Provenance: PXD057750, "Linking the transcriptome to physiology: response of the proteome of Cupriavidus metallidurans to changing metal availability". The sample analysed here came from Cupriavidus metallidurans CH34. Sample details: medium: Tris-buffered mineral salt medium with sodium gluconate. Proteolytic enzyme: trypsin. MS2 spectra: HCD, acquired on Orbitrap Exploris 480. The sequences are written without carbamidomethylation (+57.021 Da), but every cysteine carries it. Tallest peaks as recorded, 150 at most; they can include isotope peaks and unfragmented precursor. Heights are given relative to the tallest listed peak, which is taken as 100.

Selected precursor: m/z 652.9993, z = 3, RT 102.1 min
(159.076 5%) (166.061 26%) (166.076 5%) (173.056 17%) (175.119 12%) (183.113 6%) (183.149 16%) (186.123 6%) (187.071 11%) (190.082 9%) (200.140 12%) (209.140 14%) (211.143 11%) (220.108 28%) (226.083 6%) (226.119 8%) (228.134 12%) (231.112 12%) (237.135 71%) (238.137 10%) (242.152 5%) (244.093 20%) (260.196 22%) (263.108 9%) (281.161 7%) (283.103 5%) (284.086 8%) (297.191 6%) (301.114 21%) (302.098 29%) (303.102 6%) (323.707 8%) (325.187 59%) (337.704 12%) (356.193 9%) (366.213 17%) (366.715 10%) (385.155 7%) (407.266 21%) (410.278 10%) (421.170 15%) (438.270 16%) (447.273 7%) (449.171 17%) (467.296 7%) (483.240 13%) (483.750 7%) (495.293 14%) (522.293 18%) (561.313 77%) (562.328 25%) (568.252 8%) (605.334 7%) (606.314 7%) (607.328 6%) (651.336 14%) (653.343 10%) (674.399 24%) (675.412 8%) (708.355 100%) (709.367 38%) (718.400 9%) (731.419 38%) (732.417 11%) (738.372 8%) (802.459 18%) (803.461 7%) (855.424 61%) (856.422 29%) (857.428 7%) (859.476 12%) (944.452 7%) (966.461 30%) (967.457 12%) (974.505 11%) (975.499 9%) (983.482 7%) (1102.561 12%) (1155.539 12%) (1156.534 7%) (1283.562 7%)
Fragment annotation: y2 +LK (260.196), y3 +F (407.266), y4 +D (522.293), y5 +E (651.336), y6 +G (708.355), y7 +F (855.424), y8 +Q (983.482), y10 +GD (1155.539), b2 +VH (237.135), b4 +PI (447.273), b5 +N (561.313), b5^2+ (281.161), b6 +I (674.399), b6^2+ (337.704), b7 +G (731.419), b7^2+ (366.213), b8 +A (802.459), b9 +G (859.476), b10 +D (974.505), b11 +Q (1102.561), y8-17 (966.461), y8-18^2+ (483.240), a2 (209.140), int. GE-28 (159.076), int. GD (173.056), int. PI-28 (183.149), int. GE (187.071), int. IN-28 (200.140), int. PI (211.143), int. IN (228.134), int. IGA (242.152), int. DQ (244.093), int. GED-18 (284.086), int. GDQ (301.114), int. GED (302.098), int. PIN (325.187), int. NIGA (356.193), int. PINI (438.270), int. PINIG (495.293), b2 13C (238.137), int. GED 13C (303.102), b7^2+ 13C (366.715), b7 13C (732.417), b8 13C (803.461), y7 13C (856.422), y7 13C2 (857.428), y8-17 13C (967.457), y10 13C (1156.534)
ID: VHPINIGAGDQFGEDFLK
Est. probability: 0.99
Mods: none; Elemental formula: C89H133N23O27; Error: +1.0 ppm; Intensity explained: 73%; Bonds covered: 14 of 17; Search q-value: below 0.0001; From protein: Glutathione S-transferase (gstI, Q1LPS3); Location: 28-45; Order not shown by the fragments: V1-H2, P3-I4, L17-K18